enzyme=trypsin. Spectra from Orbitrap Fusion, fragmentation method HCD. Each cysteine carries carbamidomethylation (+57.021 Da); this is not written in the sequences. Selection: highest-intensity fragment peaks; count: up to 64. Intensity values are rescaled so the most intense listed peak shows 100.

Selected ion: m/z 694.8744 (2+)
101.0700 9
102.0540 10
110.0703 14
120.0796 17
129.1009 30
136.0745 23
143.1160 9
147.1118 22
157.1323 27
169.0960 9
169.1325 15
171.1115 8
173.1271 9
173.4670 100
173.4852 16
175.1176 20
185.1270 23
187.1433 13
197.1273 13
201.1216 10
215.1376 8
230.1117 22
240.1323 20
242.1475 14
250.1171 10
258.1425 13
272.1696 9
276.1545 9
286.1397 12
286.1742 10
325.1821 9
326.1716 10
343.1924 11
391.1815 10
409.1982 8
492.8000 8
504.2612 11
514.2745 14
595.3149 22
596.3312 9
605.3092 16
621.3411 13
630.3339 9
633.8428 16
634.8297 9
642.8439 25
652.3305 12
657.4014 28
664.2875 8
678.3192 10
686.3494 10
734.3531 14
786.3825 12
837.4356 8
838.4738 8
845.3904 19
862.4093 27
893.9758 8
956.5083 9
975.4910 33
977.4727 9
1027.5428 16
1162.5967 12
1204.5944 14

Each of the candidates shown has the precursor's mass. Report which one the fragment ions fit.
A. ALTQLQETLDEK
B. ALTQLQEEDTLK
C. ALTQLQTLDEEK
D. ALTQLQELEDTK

(A)
b and y ions matched to peaks: 11 for A, 8 for B, 8 for C and 8 for D.

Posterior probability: 90%
Fragment ions: 147.1118 is y1; 276.1545 is y2; 391.1815 is y3; 504.2612 is y4; 605.3092 is y5; 734.3531 is y6; 862.4093 is y7; 975.4910 is y8; 1204.5944 is y10; 185.1270 is b2; 286.1742 is b3; 129.1009 is y1-H2O; 258.1425 is y2-H2O; 845.3904 is y7-NH3; 157.1323 is a2; 686.3494 is parent-NH3^2; 325.1821 is internal-LTQ-H2O; 343.1924 is internal-LTQ; 101.0700 is Imm-Q; 102.0540 is Imm-E